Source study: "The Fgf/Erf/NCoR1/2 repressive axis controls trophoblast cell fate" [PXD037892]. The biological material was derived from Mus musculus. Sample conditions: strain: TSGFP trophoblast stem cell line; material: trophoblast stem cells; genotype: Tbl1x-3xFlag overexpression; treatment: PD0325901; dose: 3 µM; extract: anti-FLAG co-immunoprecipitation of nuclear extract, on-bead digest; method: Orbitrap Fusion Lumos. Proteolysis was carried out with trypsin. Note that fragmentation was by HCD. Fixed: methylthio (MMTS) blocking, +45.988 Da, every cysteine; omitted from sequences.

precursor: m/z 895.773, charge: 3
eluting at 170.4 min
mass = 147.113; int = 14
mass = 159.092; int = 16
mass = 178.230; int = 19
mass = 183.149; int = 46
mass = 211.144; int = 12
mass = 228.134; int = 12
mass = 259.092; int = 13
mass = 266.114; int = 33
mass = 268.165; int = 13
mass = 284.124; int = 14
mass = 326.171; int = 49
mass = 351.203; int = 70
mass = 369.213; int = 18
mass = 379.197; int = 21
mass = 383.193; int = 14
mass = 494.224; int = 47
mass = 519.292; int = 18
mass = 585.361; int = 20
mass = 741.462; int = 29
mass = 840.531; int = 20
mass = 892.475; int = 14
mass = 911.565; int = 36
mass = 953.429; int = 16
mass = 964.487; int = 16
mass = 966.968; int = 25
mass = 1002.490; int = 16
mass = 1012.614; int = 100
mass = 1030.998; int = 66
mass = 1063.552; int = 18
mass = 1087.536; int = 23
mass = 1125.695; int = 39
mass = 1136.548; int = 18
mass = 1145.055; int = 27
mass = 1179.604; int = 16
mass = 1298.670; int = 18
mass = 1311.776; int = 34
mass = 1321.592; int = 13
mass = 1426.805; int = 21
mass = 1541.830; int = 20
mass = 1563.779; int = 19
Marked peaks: [(147.11, "y1"), (159.09, "imm W"), (183.15, "internal PI-CO"), (211.14, "internal PI"), (266.11, "b3-H2O"), (268.17, "internal GPI"), (284.12, "b3"), (326.17, "internal PID"), (379.20, "b4-H2O"), (383.19, "internal GPID"), (494.22, "b5-H2O"), (585.36, "y5"), (741.46, "y6"), (840.53, "y7"), (892.48, "y15²⁺"), (911.57, "y8"), (966.97, "y16²⁺"), (1002.49, "y17²⁺"), (1012.61, "y9"), (1031.00, "y18²⁺"), (1087.54, "y19²⁺"), (1125.70, "y10"), (1136.55, "y20-NH3²⁺"), (1145.06, "y20²⁺"), (1311.78, "y11"), (1426.81, "y12"), (1541.83, "y13")]
Peptide: EGPIDLGACNQDDWITAVRPVIEK - 99%
Calculated monoisotopic mass: 2684.2938 Da
From protein: Ubiquitin carboxyl-terminal hydrolase isozyme L5 (Uchl5, Q9WUP7)
Neutral mass: 2684.297 Da
Stretches of unproven order: E1-P3, N10-Q11, P20-E23